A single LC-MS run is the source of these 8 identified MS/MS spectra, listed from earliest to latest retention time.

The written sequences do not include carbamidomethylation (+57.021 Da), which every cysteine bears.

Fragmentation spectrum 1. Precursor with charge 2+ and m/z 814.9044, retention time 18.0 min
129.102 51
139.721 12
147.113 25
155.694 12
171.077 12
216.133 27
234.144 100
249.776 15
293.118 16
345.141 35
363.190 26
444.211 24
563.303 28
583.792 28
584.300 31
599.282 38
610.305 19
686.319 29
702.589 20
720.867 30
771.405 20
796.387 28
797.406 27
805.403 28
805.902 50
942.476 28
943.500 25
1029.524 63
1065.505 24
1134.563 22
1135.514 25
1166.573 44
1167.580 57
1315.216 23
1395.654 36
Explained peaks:
147.11 y1
234.14 y2
363.19 y3
563.30 y5
942.48 y8
1029.52 y9
1166.57 y10
583.79 y10++
599.28 b6
686.32 b7
1065.51 b10
129.10 y1-H2O
216.13 y2-H2O
171.08 b2-H2O
345.14 b4-H2O
444.21 b5-H2O
805.40 precursor-H2O++
805.90 precursor-NH3++
1167.58 y10 iso1
Ranked matches:
- STSSVHSHLESLESK at M+1 | 0.99
Elemental formula: C67H110N20O27; Backbone bonds with an ion: 7 of 14; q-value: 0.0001; Protein match: LexA repressor (lexA, B0MCD5); Taxon: Anaerostipes caccae

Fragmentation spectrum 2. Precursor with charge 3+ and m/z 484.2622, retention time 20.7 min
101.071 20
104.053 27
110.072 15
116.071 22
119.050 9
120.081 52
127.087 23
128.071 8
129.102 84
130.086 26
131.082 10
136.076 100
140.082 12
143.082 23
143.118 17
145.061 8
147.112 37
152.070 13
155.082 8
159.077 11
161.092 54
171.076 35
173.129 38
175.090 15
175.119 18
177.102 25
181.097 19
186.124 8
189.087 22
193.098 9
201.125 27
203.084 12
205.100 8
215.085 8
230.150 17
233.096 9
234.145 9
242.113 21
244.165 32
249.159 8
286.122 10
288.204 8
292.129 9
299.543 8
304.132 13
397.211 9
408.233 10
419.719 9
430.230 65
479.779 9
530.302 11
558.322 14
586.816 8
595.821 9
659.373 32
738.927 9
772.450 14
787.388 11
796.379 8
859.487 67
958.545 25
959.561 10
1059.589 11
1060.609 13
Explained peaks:
147.11 y1
430.23 y4
558.32 y5
659.37 y6
772.45 y7
859.49 y8
958.55 y9
479.78 y9++
1059.59 y10
530.30 y10++
595.82 y11++
189.09 b2
129.10 y1-H2O
130.09 y1-NH3
586.82 y11-H2O++
171.08 b2-H2O
242.11 b3-H2O
161.09 a2
286.12 int(AMT-H2O)
304.13 int(AMT)
104.05 Imm-M
Ranked matches:
- TSAMTVSITKPGEK at M+1 | 0.99
Elemental formula: C61H108N16O22S; Backbone bonds with an ion: 10 of 13; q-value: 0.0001; Protein match: ErfK/YbiS/YcfS/YnhG (ANACAC_01159, B0MC68); Taxon: Anaerostipes caccae

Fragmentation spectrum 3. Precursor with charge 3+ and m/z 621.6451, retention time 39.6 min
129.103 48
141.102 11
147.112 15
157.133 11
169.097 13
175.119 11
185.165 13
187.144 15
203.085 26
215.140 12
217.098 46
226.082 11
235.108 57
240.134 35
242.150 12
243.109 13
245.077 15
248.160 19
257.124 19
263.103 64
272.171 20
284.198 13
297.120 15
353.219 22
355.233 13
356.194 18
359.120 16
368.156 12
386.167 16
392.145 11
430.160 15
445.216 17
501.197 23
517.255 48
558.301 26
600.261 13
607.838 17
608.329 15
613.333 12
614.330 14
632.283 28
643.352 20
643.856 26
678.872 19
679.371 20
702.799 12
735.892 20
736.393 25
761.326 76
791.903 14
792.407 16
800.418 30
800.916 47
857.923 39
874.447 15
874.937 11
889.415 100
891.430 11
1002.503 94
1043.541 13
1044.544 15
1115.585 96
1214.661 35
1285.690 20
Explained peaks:
175.12 y1
272.17 y2
517.26 y4
632.28 y5
761.33 y6
889.42 y7
445.22 y7++
1002.50 y8
1115.59 y9
558.30 y9++
1214.66 y10
607.84 y10++
1285.69 y11
643.35 y11++
678.87 y12++
735.89 y13++
800.42 y14++
857.92 y15++
263.10 b2
392.15 b3
791.90 y14-NH3++
235.11 a2
242.15 int(AAV)
245.08 int(DE)
257.12 int(NAA)
284.20 int(AVI)
355.23 int(AAVI)
356.19 int(NAAV)
359.12 int(DEN)
386.17 int(ENAA)
430.16 int(DENA)
643.86 y11++ iso1
679.37 y12++ iso1
736.39 y13++ iso1
792.41 y14-NH3++ iso1
800.92 y14++ iso1
Ranked matches:
- FDENAAVIIKEDMNPR at M+1 | 0.99
Elemental formula: C80H128N22O27S; Backbone bonds with an ion: 14 of 15; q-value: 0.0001; Protein match: Large ribosomal subunit protein uL14 (rplN, B0MGU7); Taxon: Anaerostipes caccae

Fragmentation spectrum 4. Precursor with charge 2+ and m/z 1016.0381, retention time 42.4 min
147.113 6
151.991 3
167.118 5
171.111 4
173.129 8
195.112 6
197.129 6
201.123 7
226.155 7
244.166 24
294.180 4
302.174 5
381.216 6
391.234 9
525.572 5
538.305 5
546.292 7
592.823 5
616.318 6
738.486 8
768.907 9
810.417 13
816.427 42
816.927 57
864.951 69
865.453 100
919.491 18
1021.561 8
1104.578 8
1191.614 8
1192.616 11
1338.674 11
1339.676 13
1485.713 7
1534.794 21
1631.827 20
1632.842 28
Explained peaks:
147.11 y1
244.17 y2
546.29 y5
919.49 y8
1104.58 y10
1191.61 y11
1338.67 y12
1534.79 y14
1631.83 y15
816.43 y15++
864.95 y16++
201.12 b2
302.17 b3
226.16 y2-H2O
381.22 b4-H2O
173.13 a2
167.12 int(PP-CO)
195.11 int(PP)
197.13 int(PV)
294.18 int(PPV)
391.23 int(PPPV)
538.31 int(PPPVF)
816.93 y15++ iso1
865.45 y16++ iso1
1192.62 y11 iso1
1339.68 y12 iso1
1632.84 y15 iso1
Ranked matches:
- SITPPPVFSGQPIYSSQPK at M+1 | 0.99
Elemental formula: C94H144N22O28; Backbone bonds with an ion: 11 of 18; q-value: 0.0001; Protein match: Cell division protein FtsZ (ftsZ, B0M8Y3); Taxon: Anaerostipes caccae

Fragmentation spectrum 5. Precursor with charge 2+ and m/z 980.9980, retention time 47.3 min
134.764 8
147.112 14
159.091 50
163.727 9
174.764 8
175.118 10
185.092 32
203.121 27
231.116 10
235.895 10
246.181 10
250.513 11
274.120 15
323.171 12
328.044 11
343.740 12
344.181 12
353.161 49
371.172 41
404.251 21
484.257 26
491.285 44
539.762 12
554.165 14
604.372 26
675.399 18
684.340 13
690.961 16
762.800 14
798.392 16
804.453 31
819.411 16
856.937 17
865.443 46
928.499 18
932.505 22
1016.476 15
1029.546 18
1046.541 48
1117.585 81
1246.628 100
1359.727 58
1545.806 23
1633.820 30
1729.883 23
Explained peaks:
147.11 y1
246.18 y2
404.25 y4
491.29 y5
604.37 y6
675.40 y7
804.45 y8
932.51 y9
1046.54 y10
1117.59 y11
1246.63 y12
1359.73 y13
1545.81 y14
1729.88 y16
865.44 y16++
231.12 b2
856.94 y16-NH3++
203.12 a2
185.09 int(PS)
274.12 int(SW)
353.16 int(PSW-H2O)
371.17 int(PSW)
484.26 int(PSWL)
684.34 int(PSWLEA)
159.09 Imm-W
Ranked matches:
- MVPSWLEANQEALSGTVK at M+1 | 0.99
Elemental formula: C86H138N22O28S; Backbone bonds with an ion: 14 of 17; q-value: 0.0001; Protein match: Small ribosomal subunit protein uS4 (rpsD, B0MGW3); Taxon: Anaerostipes caccae

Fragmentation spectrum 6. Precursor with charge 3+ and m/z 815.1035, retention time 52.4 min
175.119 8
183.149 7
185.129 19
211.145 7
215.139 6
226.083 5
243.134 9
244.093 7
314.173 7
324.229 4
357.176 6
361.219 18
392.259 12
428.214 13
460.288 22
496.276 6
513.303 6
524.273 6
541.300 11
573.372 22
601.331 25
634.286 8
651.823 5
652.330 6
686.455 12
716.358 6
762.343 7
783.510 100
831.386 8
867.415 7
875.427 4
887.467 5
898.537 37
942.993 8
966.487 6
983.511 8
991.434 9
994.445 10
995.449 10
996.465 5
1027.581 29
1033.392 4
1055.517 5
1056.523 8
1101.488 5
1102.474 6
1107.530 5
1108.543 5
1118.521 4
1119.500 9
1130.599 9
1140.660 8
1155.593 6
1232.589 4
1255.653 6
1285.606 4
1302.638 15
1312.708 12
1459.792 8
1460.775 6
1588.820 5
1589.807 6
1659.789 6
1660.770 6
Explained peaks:
175.12 y1
361.22 y3
460.29 y4
573.37 y5
686.46 y6
783.51 y7
392.26 y7++
898.54 y8
1027.58 y9
1140.66 y10
1312.71 y12
1459.79 y13
1588.82 y14
887.47 y16++
185.13 b2
314.17 b3
428.21 b4
541.30 b5
983.51 b9
1130.60 b10
1302.64 b12
651.82 b12++
1659.79 b15
942.99 y17-NH3++
524.27 b5-NH3
652.33 b6-NH3
966.49 b9-NH3
1285.61 b12-NH3
513.30 a5
183.15 int(PL-CO)
211.15 int(PL)
215.14 int(LE-CO)
226.08 int(EN-H2O)
243.13 int(LE)
244.09 int(EN)
324.23 int(PLL)
357.18 int(LEN)
Ranked matches:
- ALENIQGKEFGDLEDPLLVSVR at M+1 | 0.99
Elemental formula: C108H176N28O36; Backbone bonds with an ion: 17 of 21; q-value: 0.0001; Protein match: Pyruvate, phosphate dikinase (ppdK, B0MAG9); Taxon: Anaerostipes caccae

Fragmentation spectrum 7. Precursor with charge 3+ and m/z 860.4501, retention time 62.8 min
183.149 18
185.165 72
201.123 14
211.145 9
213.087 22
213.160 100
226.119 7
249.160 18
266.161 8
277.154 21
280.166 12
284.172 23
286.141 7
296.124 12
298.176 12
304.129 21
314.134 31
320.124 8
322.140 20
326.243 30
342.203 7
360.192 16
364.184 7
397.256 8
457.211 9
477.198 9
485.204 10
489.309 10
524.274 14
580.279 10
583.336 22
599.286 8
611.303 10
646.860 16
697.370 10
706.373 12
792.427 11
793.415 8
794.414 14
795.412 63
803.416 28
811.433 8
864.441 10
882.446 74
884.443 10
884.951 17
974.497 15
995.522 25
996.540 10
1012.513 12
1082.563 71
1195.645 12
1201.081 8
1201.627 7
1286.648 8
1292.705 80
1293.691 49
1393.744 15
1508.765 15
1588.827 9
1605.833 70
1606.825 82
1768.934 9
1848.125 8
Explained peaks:
284.17 y2
397.26 y3
583.34 y4
795.41 y6
882.45 y7
995.52 y8
1082.56 y9
1195.65 y10
1292.71 y11
646.86 y11++
1393.74 y12
697.37 y12++
1508.77 y13
1605.83 y14
803.42 y14++
884.95 y15++
213.16 b2
326.24 b3
489.31 b4
1286.65 b11
266.16 y2-H2O
864.44 y7-H2O
1588.83 y14-NH3
794.41 y14-H2O++
792.43 b7-H2O
185.17 a2
183.15 int(PI-CO)
201.12 int(IS)
211.15 int(PI)
213.09 int(PD)
249.16 int(LY-CO)
277.15 int(LY)
280.17 int(PIS-H2O)
296.12 int(PDT-H2O)
298.18 int(PIS)
304.13 int(SSF-H2O)
314.13 int(PDT)
322.14 int(SSF)
364.18 int(LYS)
477.20 int(YPDT)
485.20 int(YSSF)
524.27 int(PDTPI)
611.30 int(PDTPIS)
1606.83 y14 iso1
Ranked matches:
- LVLYSSFYPDTPISISPDWLHK at M+1 | 0.99
Elemental formula: C124H180N26O34; Backbone bonds with an ion: 16 of 21; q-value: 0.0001; Protein match: Chlorophyll synthesis pathway protein BchC (ANACAC_02666, B0MGF5); Taxon: Anaerostipes caccae

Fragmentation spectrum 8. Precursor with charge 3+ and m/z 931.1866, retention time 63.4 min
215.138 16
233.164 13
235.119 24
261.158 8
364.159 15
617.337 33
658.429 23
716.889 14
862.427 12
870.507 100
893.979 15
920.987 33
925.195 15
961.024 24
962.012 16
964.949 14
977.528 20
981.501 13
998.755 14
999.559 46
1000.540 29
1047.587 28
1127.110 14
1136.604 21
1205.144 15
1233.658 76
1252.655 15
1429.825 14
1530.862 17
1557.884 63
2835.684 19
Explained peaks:
658.43 y6
870.51 y8
999.56 y9
1136.60 y10
1233.66 y11
617.34 y11++
716.89 y13++
1047.59 b9
1429.83 b13
1557.88 b14
961.02 b17++
920.99 y17-H2O++
1000.54 b18-H2O++
215.14 int(LT)
235.12 int(PH)
Ranked matches:
- IGLVVFFRDPLTAQPHEPDVSALLR at M+1 | 0.90
Elemental formula: C129H204N34O35; Backbone bonds with an ion: 8 of 24; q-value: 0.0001; Protein match: Methylglyoxal synthase (mgsA, B0MGH0); Taxon: Anaerostipes caccae

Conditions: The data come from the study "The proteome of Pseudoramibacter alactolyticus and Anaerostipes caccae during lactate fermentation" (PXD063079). The study covers Anaerostipes caccae and Pseudoramibacter alactolyticus. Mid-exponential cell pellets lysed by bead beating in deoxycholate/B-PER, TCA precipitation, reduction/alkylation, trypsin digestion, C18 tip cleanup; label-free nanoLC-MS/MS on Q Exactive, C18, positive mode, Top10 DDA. Sample details: material: cells; time: mid-exponential phase. The protease here was trypsin. The spectra come from Q Exactive, and fragmentation was by HCD.